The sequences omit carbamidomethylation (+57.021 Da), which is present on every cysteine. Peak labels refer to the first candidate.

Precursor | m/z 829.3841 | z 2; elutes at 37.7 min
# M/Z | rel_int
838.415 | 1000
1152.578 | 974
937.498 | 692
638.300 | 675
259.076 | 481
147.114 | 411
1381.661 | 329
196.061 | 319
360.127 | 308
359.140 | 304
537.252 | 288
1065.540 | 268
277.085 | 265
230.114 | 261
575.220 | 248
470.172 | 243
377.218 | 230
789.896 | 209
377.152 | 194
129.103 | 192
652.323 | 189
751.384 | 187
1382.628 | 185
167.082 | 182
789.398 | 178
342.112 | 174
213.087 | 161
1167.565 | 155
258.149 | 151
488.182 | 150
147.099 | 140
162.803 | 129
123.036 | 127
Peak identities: 129.103 y1-H2O+, 147.114 y1+, 213.087 b2-CH4SO+, 230.114 int(TQ), 259.076 b2-H2O+, 277.085 b2+, 360.127 b3-H2O+, 377.218 y3+, 488.182 b4-H2O+, 537.252 y4+, 575.220 b5-H2O+, 638.300 y5+, 751.384 y6+, 838.415 y7+, 937.498 y8+, 1065.540 y9+, 1152.578 y10+
Best hit: EM[Oxidation]TQSQVSITCMVK
ID confidence: 0.99
Mass error: +0.9 ppm; Backbone bonds with an ion: 10 of 13; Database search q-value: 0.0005; Precursor neutral mass: 1656.754 Da; Peptide ends: one end was not made by the enzyme

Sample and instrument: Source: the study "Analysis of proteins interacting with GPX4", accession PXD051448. Sample from Homo sapiens. The sample: strain: A375; material: cell lysate; genotype: empty vector; extract: anti-Flag immunoprecipitation. Proteins were digested with trypsin. Fragment spectra were generated by HCD and measured on LTQ Orbitrap.